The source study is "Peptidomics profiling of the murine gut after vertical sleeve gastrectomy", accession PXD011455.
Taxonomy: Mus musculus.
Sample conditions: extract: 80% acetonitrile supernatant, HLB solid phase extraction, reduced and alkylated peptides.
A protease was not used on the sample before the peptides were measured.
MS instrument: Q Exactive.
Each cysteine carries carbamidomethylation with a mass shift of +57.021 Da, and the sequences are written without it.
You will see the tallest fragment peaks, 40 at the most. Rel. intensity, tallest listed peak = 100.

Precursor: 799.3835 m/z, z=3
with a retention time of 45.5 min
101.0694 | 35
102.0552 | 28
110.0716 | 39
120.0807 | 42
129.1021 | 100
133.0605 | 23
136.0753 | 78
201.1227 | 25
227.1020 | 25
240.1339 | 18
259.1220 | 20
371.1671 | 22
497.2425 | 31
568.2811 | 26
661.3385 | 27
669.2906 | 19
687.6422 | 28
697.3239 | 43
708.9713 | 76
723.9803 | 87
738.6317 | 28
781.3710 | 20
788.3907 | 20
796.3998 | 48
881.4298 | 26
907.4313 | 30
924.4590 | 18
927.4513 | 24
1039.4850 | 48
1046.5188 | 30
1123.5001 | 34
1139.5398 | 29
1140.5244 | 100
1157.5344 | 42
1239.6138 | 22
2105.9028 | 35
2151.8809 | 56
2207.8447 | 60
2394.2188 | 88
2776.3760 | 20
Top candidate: QKQEEESLGQVTDQVEAHVQN (prob. 90%)
Molecular formula: C98H158N30O40
Monoisotopic mass: 2395.1252 Da
Precursor error: +1.5 ppm
Matched intensity: 43%
Bonds covered: 9 of 20
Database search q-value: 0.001
Measured neutral mass: 2395.129 Da
Order not fixed by the main ion series: Q1-Q10, H18-Q20
What each peak is:
1140.5244	y10+
1039.4850	y9+
796.3998	y7+
697.3239	y6+
1157.5344	b10+
120.0807	b2-H2O++
110.0716	Imm-H
101.0694	a1+
1123.5001	y10-NH3+
497.2425	y4+
907.4313	y8-NH3+
1139.5398	b10-H2O+
102.0552	Imm-E
568.2811	y5+
201.1227	internal SL
133.0605	y1+
1239.6138	y11+
924.4590	y8+
240.1339	b2-NH3+